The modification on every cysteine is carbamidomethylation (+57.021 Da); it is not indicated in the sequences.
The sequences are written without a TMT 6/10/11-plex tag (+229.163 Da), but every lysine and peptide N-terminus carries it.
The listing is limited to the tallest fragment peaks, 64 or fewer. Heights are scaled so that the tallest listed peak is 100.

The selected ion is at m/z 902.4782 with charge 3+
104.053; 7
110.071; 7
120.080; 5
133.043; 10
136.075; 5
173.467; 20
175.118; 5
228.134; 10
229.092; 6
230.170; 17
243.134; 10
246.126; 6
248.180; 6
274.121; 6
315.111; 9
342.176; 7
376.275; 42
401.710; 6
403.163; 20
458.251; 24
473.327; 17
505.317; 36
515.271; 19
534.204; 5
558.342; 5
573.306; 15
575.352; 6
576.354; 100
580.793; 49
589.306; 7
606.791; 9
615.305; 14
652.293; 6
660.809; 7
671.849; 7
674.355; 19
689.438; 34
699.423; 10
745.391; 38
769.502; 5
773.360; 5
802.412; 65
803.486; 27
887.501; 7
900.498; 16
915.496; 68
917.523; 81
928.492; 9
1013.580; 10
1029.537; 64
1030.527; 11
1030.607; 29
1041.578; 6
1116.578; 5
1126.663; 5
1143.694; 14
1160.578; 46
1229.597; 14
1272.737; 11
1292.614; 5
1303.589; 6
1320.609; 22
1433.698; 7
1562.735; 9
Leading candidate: DVETAGLNMCLELINNIAEK (very high)
Mods: only the fixed ones; Monoisotopic mass: 2704.4181 Da; Precursor error: -2.0 ppm; Share of listed intensity explained: 75%; Bond coverage: 17 of 19; From protein: Exportin-1 C-terminal domain-containing protein (CTHT_0002400, G0RZB7); Location: 851-870; Neutral mass: 2704.413 Da; Residues the ladder does not order: D1-E3
Peak identities: 104.053 -> imm M, 133.043 -> imm C(cam), 228.134 -> LN internal, 229.092 -> NN internal, 230.170 -> whole tag, 243.134 -> LE internal, 246.126 -> CL-CO internal, 274.121 -> CL internal, 342.176 -> INN internal, 376.275 -> y1, 403.163 -> CLE internal, 505.317 -> y2, 534.204 -> MCLE internal, 558.342 -> y3-H2O, 573.306 -> b3, 576.354 -> y3, 674.355 -> b4, 689.438 -> y4, 745.391 -> b5, 802.412 -> b6, 803.486 -> y5, 887.501 -> a7, 900.498 -> y6-NH3, 915.496 -> b7, 917.523 -> y6, 1013.580 -> y7-NH3, 1029.537 -> b8, 1030.607 -> y7, 1126.663 -> y8-NH3, 1143.694 -> y8, 1160.578 -> b9, 1272.737 -> y9, 1292.614 -> a10, 1303.589 -> b10-NH3, 1320.609 -> b10, 1433.698 -> b11, 1562.735 -> b12

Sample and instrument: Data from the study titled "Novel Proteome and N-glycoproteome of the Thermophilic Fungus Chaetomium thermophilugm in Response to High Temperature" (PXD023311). Sample species: Thermochaetoides thermophila. Experimental condition: strain: CGMCC 3.17990; material: mycelium; medium: CCM medium; time: 3 days growth; temperature: 30, 50 and 55 °C mixed in one TMT set; fraction: 1. Enzymatic digestion was performed using trypsin. Setup: Q Exactive Plus, HCD.